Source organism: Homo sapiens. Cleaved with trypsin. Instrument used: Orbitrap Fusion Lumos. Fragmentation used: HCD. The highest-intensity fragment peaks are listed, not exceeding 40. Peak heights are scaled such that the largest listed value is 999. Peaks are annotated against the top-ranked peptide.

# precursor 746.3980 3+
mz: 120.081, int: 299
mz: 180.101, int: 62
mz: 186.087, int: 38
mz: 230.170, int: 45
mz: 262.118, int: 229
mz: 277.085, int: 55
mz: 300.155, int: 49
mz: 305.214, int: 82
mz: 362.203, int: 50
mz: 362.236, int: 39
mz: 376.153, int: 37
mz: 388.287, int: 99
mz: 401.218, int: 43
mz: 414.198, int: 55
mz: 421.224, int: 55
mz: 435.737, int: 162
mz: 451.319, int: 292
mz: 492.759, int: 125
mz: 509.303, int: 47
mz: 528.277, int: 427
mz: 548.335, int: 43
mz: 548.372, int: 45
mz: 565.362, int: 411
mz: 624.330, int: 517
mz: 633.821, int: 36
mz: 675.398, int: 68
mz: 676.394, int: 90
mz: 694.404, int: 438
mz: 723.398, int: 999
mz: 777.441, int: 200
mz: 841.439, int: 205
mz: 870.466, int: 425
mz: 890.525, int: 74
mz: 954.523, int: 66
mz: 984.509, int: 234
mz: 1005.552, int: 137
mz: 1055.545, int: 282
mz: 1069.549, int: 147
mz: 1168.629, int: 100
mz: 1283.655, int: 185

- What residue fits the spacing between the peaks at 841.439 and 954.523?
  The interval measures 113.084 and matches leucine or isoleucine (L/I), residue mass 113.084.

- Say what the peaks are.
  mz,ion
120.081,Imm-F
186.087,internal NA
262.118,internal FN
277.085,internal M(+15.99)E
300.155,internal ALD
305.214,intact tag
362.236,b1
376.153,internal DLM(+15.99)
414.198,internal NALD
421.224,y4++
451.319,y1
509.303,b2
548.335,y2-NH3
565.362,y2
624.330,b3
676.394,y3-H2O
694.404,y3
723.398,b4
777.441,y4-CH4SO
841.439,y4
870.466,b5
890.525,y5-CH4SO
954.523,y5
984.509,b6
1005.552,y6-CH4SO
1055.545,b7
1069.549,y6
1168.629,b8
1283.655,b9

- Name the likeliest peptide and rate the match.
  (+304.21)-GFDVFNALDLM(+15.99)ENK(+304.21) (almost certain, 99%)